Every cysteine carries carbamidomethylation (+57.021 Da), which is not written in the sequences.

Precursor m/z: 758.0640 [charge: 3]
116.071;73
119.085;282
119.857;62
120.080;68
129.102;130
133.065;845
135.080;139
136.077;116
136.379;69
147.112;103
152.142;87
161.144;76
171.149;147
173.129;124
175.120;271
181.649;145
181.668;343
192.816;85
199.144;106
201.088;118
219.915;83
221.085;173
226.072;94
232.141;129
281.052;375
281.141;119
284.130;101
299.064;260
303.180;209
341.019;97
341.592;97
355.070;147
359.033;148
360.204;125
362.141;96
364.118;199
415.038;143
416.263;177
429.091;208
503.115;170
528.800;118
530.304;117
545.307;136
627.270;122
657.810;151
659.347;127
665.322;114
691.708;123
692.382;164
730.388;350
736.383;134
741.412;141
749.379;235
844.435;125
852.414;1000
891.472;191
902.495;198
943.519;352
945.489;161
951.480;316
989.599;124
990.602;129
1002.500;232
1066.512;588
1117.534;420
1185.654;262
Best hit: VVVSKDDTVIVDGGGTAEAVANR
P(correct): 0.99
Formula: C95H162N28O36
Calculated mass: 2271.1707 Da
Mass error: -0.2 ppm
Intensity explained: 21%
Cleavages seen: 12 of 22
From protein: Chaperonin GroEL 1 (groEL1, P9WPE9)
Residues: 321-343
Organism: Mycobacterium tuberculosis
Precursor neutral mass: 2271.170 Da
Order not fixed by the main ion series: V3-T8, G14-T16, A19-V20, A21-N22
Fragment annotation:
m/z 175.120: y1+
m/z 360.204: y3+
m/z 530.304: y5+
m/z 659.347: y6+
m/z 730.388: y7+
m/z 945.489: y10+
m/z 1002.500: y11+
m/z 1117.534: y12+
m/z 199.144: b2+
m/z 844.435: b8+
m/z 943.519: b9+
m/z 528.800: b10++
m/z 171.149: a2+

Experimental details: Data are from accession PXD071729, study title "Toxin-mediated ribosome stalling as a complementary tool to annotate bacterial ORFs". Sample from Mycobacterium tuberculosis H37Rv. Enzymatic digestion was performed using trypsin. Data were collected on Orbitrap Eclipse.